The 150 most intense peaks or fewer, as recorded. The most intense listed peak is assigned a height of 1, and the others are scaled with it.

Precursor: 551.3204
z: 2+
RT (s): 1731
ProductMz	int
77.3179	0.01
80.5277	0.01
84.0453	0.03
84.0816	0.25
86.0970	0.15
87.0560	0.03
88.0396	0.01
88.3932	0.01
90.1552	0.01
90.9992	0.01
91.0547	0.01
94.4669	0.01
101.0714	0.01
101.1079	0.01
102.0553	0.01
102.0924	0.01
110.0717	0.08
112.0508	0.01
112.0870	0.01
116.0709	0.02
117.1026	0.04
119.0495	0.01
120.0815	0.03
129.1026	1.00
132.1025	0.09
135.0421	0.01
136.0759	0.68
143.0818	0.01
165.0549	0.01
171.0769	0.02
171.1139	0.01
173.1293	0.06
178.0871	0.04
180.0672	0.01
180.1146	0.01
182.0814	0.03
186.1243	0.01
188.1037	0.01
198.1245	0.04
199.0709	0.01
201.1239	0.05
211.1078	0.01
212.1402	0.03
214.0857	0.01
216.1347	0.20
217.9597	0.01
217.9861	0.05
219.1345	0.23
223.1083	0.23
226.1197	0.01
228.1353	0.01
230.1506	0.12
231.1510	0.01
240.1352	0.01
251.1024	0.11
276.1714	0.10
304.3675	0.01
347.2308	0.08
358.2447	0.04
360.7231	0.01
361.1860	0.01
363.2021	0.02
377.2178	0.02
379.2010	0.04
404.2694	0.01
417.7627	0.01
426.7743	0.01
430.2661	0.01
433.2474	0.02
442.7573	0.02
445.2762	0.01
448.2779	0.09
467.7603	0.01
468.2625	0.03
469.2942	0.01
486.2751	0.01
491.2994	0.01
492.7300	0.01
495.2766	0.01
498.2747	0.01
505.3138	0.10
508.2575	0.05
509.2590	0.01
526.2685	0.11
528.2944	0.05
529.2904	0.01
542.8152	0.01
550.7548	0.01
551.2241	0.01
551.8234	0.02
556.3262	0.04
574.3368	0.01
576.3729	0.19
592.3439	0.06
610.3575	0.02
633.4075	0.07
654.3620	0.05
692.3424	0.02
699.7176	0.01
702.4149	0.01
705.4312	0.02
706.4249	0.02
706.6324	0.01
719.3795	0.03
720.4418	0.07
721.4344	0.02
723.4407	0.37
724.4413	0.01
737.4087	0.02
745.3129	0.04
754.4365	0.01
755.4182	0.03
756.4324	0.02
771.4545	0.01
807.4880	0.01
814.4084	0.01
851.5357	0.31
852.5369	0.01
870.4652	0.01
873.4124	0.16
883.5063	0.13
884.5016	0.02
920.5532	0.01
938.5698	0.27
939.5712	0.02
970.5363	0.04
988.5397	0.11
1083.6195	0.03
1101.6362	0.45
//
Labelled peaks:
ion	m/z
y1 +L	132.1025
y2 +S	219.1345
y3 +K	347.2308
y4 +T	448.2779
y5 +K	576.3729
y6 +F	723.4407
y7 +K	851.5357
y8 +S	938.5698
b2 +YS	251.1024
b3 +K	379.2010
b4 +F	526.2685
b5 +K	654.3620
b6 +T	755.4182
b7 +K	883.5063
b8 +S	970.5363
y2-H2O	201.1239
y4-H2O	430.2661
y6-H2O	705.4312
y7-NH3++	417.7627
y8-H2O	920.5532
b3-H2O	361.1860
b4-H2O	508.2575
b6-H2O	737.4087
b7-H2O++	433.2474
a2	223.1083
a4	498.2747
prec	1101.6362
int SK-H2O	198.1245
int KT-H2O	212.1402
int SK	216.1347
int KT	230.1506
int KF	276.1714
int KTK	358.2447
int SKF	363.2021
int FKT	377.2178
int KFK	404.2694
int KTKS	445.2762
int SKFK	491.2994
int KFKT	505.3138
imm K-NH3	84.0816
imm L/I	86.0970
imm K	101.1079
imm F	120.0815
imm Y	136.0759
b4-H2O isotope	509.2590
y6 isotope	724.4413
y7 isotope	852.5369
b7 isotope	884.5016
y8 isotope	939.5712
Candidate: YSKFKTKSL, high
PTMs: none; Molecular formula: C52H84N12O14; Mass error: +2.9 ppm; Cleavages seen: 8 of 8; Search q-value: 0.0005; Protein's organism: Homo sapiens; Measured neutral mass: 1100.626 Da; Residues whose order the peaks leave open: none

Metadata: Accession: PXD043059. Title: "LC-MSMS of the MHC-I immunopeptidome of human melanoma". Taxonomy: Homo sapiens. The sample: extract: MHC class I immunoprecipitated peptides. These are peptides measured without any protease digest. Data were collected on orbitrap.